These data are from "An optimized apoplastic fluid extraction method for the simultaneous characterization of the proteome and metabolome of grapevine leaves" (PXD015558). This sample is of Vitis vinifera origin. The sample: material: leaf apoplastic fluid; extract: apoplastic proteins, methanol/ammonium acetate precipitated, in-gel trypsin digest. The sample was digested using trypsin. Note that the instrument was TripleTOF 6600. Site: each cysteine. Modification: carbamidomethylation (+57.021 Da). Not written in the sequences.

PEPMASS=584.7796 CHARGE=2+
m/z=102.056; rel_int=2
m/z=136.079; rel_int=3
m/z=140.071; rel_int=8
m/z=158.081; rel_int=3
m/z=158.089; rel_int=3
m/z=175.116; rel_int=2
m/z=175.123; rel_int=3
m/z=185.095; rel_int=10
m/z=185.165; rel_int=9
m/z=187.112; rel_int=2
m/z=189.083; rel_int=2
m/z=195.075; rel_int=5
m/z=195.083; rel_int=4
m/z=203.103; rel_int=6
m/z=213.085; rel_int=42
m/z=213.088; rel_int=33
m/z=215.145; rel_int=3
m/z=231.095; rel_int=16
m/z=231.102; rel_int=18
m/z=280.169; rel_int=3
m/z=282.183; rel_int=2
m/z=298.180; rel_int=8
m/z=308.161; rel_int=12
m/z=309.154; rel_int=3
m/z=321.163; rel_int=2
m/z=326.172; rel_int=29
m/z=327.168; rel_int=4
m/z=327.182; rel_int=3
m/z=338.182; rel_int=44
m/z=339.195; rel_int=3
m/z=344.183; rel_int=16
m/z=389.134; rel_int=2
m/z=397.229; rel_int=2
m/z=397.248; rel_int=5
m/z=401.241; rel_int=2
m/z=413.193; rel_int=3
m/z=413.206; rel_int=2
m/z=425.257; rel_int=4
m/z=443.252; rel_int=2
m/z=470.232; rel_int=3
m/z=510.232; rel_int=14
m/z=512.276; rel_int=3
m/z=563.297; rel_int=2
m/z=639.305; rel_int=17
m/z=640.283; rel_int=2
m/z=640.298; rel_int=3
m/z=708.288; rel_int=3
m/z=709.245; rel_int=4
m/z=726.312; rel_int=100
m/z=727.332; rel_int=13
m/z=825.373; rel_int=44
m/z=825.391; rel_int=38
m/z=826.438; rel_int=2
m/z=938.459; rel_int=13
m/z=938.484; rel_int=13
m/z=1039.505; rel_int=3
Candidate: ETIVSEGDYR
How sure: 99%
Modified residues: none
Formula: C49H77N13O20
Intensity explained: 57%
Backbone bonds with an ion: 7 of 9
Observed mass: 1167.545 Da
Order not shown by the fragments: S5-E6, G7-D8
Interpreted peaks:
m/z=102.056; rel_int=2; id=a(1)
m/z=136.079; rel_int=3; id=n/a
m/z=140.071; rel_int=8; id=n/a
m/z=158.081; rel_int=3; id=n/a
m/z=158.089; rel_int=3; id=n/a
m/z=175.116; rel_int=2; id=y(1)
m/z=175.123; rel_int=3; id=n/a
m/z=185.095; rel_int=10; id=n/a
m/z=185.165; rel_int=9; id=n/a
m/z=187.112; rel_int=2; id=internal VS
m/z=189.083; rel_int=2; id=n/a
m/z=195.075; rel_int=5; id=n/a
m/z=195.083; rel_int=4; id=n/a
m/z=203.103; rel_int=6; id=a(2)
m/z=213.085; rel_int=42; id=n/a
m/z=213.088; rel_int=33; id=b(2)-H2O
m/z=215.145; rel_int=3; id=n/a
m/z=231.095; rel_int=16; id=b(2)
m/z=231.102; rel_int=18; id=n/a
m/z=280.169; rel_int=3; id=n/a
m/z=282.183; rel_int=2; id=n/a
m/z=298.180; rel_int=8; id=n/a
m/z=308.161; rel_int=12; id=n/a
m/z=309.154; rel_int=3; id=n/a
m/z=321.163; rel_int=2; id=n/a
m/z=326.172; rel_int=29; id=b(3)-H2O
m/z=327.168; rel_int=4; id=n/a
m/z=327.182; rel_int=3; id=n/a
m/z=338.182; rel_int=44; id=y(2)
m/z=339.195; rel_int=3; id=n/a
m/z=344.183; rel_int=16; id=b(3)
m/z=389.134; rel_int=2; id=internal SEGD
m/z=397.229; rel_int=2; id=n/a
m/z=397.248; rel_int=5; id=n/a
m/z=401.241; rel_int=2; id=internal TIVS
m/z=413.193; rel_int=3; id=y(7)²⁺
m/z=413.206; rel_int=2; id=n/a
m/z=425.257; rel_int=4; id=n/a
m/z=443.252; rel_int=2; id=b(4)
m/z=470.232; rel_int=3; id=n/a
m/z=510.232; rel_int=14; id=y(4)
m/z=512.276; rel_int=3; id=b(5)-H2O
m/z=563.297; rel_int=2; id=n/a
m/z=639.305; rel_int=17; id=n/a
m/z=640.283; rel_int=2; id=n/a
m/z=640.298; rel_int=3; id=n/a
m/z=708.288; rel_int=3; id=y(6)-H2O
m/z=709.245; rel_int=4; id=n/a
m/z=726.312; rel_int=100; id=y(6)
m/z=727.332; rel_int=13; id=n/a
m/z=825.373; rel_int=44; id=y(7)
m/z=825.391; rel_int=38; id=n/a
m/z=826.438; rel_int=2; id=n/a
m/z=938.459; rel_int=13; id=y(8)
m/z=938.484; rel_int=13; id=n/a
m/z=1039.505; rel_int=3; id=y(9)